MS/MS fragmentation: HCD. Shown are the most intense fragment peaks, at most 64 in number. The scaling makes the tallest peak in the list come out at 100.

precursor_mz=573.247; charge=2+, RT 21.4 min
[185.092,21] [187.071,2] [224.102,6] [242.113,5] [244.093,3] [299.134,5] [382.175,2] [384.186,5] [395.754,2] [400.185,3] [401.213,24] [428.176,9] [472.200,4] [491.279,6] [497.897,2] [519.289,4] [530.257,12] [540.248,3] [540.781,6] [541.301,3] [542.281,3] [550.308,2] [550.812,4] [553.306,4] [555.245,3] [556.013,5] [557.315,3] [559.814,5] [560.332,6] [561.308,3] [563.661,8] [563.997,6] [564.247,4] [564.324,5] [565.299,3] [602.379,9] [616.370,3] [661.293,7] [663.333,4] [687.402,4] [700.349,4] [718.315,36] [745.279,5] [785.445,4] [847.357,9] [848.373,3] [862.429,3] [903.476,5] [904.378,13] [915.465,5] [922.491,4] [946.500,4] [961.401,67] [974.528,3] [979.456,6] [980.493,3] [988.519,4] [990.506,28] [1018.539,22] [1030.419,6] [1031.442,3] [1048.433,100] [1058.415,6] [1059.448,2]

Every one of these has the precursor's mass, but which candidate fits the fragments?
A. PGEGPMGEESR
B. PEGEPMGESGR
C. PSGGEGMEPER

Option C. b and y ions matched: 1 for A, 1 for B and 13 for C.

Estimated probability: 99%
Annotation:
185.092 b2
187.071 GE internal
224.102 b3-H2O
242.113 b3
244.093 GGE internal
299.134 b4
384.186 y3-NH3
401.213 y3
428.176 b5
472.200 y9-H2O²⁺
530.257 y4
564.247 p-H2O²⁺
661.293 y5
718.315 y6
745.279 b8
847.357 y7
904.378 y8
961.401 y9
1030.419 y10-H2O
1048.433 y10